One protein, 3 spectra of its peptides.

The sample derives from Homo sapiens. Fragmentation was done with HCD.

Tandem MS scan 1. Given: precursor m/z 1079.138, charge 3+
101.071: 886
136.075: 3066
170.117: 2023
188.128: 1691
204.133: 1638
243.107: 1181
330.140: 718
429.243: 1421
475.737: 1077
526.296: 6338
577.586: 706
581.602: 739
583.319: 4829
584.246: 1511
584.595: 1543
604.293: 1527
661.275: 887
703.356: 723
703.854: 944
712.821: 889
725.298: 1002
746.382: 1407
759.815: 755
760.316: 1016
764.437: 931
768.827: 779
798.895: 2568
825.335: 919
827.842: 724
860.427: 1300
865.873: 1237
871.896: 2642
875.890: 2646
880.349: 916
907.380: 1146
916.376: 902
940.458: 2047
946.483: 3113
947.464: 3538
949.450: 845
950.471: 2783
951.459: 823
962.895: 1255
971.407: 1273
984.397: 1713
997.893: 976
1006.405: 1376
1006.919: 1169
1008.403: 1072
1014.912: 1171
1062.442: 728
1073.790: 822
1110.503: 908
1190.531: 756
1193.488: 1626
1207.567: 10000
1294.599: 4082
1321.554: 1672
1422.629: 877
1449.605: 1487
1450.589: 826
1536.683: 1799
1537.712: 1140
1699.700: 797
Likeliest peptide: YGSGYQSHQGQQQSYNQSPYSNYGPPQGK (99%)
Peak annotations:
101.071,imm(Q)
136.075,imm(Y)
204.133,y2
243.107,int(NQ)
330.140,int(NQS)
429.243,y4
526.296,y5
583.319,y6
604.293,y11^2
661.275,b12^2
725.298,b13^2
746.382,y7
759.815,b14-H2O^2
760.316,b14-NH3^2
768.827,b14^2
860.427,y8
880.349,b8
907.380,b16^2
947.464,y9
962.895,b17-NH3^2
971.407,b17^2
1006.405,b18-NH3^2
1008.403,b9
1014.912,b18^2
1110.503,y10
1190.531,y11-NH3
1193.488,b11
1207.567,y11
1294.599,y12
1321.554,b12
1422.629,y13
1449.605,b13
1536.683,y14
1699.700,b15

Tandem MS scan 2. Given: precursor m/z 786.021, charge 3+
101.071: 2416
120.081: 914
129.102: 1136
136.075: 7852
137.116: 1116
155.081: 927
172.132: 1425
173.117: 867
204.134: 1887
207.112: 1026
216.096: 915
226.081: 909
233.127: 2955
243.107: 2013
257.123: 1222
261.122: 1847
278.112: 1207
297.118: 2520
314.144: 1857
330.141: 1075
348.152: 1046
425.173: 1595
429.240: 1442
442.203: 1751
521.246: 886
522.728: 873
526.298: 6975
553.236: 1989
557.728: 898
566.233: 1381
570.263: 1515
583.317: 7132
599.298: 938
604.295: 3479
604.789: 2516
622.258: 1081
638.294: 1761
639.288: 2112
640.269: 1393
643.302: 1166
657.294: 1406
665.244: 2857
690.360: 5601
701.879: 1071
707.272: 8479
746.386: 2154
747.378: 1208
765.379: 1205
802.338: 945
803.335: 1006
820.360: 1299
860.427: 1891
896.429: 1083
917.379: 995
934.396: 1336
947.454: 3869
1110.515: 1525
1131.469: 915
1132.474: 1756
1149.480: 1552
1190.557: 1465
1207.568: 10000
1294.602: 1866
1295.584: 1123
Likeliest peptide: QGQQQSYNQSPYSNYGPPQGK (99%)
Peak annotations:
101.071,a1
129.102,y1-H2O
136.075,imm(Y)
155.081,int(GP)
204.134,y2
216.096,int(QS)
233.127,int(PY-CO)
243.107,int(NQ)
257.123,int(QQ)
261.122,int(PY)
278.112,int(YN)
297.118,b3-NH3
314.144,b3
330.141,int(NQS)
348.152,int(SPY)
425.173,b4-NH3
429.240,y4
442.203,b4
526.298,y5
553.236,b5-NH3
570.263,b5
583.317,y6
604.295,y11^2
639.288,b6-H2O
640.269,b6-NH3
657.294,b6
746.386,y7
802.338,b7-H2O
803.335,b7-NH3
820.360,b7
860.427,y8
917.379,b8-NH3
934.396,b8
947.454,y9
1110.515,y10
1131.469,b10-H2O
1132.474,b10-NH3
1149.480,b10
1190.557,y11-NH3
1207.568,y11
1294.602,y12

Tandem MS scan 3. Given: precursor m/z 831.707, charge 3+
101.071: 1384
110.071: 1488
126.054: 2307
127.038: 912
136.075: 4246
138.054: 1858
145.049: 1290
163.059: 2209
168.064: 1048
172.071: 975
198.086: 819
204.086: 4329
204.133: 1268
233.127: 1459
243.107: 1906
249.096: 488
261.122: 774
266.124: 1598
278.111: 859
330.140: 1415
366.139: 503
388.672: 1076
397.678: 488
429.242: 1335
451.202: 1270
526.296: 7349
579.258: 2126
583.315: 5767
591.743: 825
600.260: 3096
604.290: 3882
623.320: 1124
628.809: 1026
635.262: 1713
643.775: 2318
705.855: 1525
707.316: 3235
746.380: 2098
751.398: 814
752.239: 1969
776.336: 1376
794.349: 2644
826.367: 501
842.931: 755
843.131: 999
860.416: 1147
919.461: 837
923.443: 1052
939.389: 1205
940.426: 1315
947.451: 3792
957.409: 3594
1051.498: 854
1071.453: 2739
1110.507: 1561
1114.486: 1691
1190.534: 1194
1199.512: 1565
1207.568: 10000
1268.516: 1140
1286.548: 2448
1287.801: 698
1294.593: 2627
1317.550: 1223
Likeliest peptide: HQGQQQSYNQSPYSNYGPPQGK (99%)
Peak annotations:
101.071,imm(Q)
110.071,imm(H)
136.075,imm(Y)
204.133,y2
233.127,int(PY-CO)
243.107,int(NQ)
249.096,b2-NH3
261.122,int(PY)
266.124,b2
278.111,int(YN)
330.140,int(NQS)
388.672,b7-H2O^2
397.678,b7^2
429.242,y4
451.202,b4
526.296,y5
579.258,b5
583.315,y6
591.743,b10-NH3^2
600.260,b10^2
604.290,y11^2
635.262,b11-NH3^2
643.775,b11^2
707.316,b6
746.380,y7
776.336,b7-H2O
794.349,b7
860.416,y8
947.451,y9
957.409,b8
1071.453,b9
1110.507,y10
1114.486,y20^2
1190.534,y11-NH3
1199.512,b10
1207.568,y11
1286.548,b11
1294.593,y12

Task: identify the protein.
Interleukin enhancer-binding factor 3 (ILF3, Q12906).

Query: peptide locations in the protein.
YGSGYQSHQGQQQSYNQSPYSNYGPPQGK (745-773), HQGQQQSYNQSPYSNYGPPQGK (752-773), QGQQQSYNQSPYSNYGPPQGK (753-773).

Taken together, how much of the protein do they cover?
29 of 894 amino acid residues (3%).